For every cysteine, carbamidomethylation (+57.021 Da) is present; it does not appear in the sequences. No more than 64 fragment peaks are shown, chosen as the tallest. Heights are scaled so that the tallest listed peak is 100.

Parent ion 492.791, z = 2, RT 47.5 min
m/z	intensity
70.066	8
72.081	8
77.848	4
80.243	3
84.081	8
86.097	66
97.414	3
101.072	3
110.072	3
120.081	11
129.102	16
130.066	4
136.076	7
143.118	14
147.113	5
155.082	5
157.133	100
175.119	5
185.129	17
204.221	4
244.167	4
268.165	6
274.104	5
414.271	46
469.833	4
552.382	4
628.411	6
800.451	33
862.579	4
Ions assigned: 147.113 (y1 +K) | 414.271 (y4 +PGL) | 800.451 (y8) | 185.129 (b2 +AI) | 129.102 (y1-H2O) | 157.133 (a2) | 155.082 (int(PG)) | 268.165 (int(LPG)) | 274.104 (int(GDT)) | 70.066 (immonium P) | 84.081 (immonium K-NH3) | 86.097 (immonium L/I)
First choice: AIGDTLPGLK, probability 90%
PTMs: none
Chemical formula: C44H77N11O14
Monoisotopic mass: 983.5651 Da
Intensity explained: 78%
Bonds covered: 3 of 9
Protein match: Uncharacterized protein (ASPBRDRAFT_193969, A0A1L9UUE7)
Organism: Aspergillus brasiliensis
Observed mass: 983.567 Da
Order not fixed by the main ion series: A1-I2, G3-L6, P7-L9

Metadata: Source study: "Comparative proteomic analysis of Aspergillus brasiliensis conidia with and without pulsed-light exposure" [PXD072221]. Taxon: Aspergillus brasiliensis CBS 101740. Recorded for this sample: strain: CBS 101740; material: conidia; treatment: untreated control; dose: 0 J/cm2. Enzyme used for proteolysis: trypsin. The instrument used was Q Exactive HF.